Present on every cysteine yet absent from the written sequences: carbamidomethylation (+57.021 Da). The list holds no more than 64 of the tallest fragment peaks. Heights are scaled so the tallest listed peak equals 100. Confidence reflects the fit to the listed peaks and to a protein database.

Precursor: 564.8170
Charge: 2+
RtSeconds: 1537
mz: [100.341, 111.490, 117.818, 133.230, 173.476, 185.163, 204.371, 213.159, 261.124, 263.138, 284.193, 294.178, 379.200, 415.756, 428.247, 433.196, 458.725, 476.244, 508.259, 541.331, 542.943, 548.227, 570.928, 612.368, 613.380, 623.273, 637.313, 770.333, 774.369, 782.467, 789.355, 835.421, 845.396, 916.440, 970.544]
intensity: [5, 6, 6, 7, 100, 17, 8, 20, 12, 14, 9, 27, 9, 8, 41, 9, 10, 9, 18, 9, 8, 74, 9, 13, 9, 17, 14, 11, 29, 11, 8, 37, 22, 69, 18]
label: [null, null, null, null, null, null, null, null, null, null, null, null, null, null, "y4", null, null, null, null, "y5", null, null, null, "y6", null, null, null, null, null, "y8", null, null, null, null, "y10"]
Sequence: SASTGIALPPSK
Est. probability: 90%
Mods: none; Molecular formula: C49H85N13O17; Share of listed intensity explained: 13%; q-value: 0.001; Protein match: RNB-like protein (sts5, B6JYZ9); Residues: 112-123; Precursor neutral mass: 1127.619 Da
Another precursor seems to contribute: IVAAHVEDFK, charge 2, m/z 564.81; its peaks: b2 213.159, b3 284.193, y2 294.178, y5 637.313, y6 774.369, b8 835.421, y8 916.440

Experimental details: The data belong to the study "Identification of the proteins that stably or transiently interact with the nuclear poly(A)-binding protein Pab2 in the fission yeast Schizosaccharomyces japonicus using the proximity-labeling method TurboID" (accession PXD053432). Material from Schizosaccharomyces japonicus was analysed. The study asks which proteins stably or transiently associate with the nuclear poly(A)-binding protein Pab2 in fission yeast Schizosaccharomyces japonicus, as part of work on Pab2's role in centromeric heterochromatin. Biotinylated proteins from a strain expressing Pab2-TurboID were compared with those from the untagged parental strain. The sample: material: vegetative cells; genotype: Pab2-TurboID fusion; treatment: bait: Pab2-TurboID proximity labeling; extract: streptavidin enrichment of biotinylated proteins. Digestion: trypsin. Instrument: Orbitrap Fusion, HCD.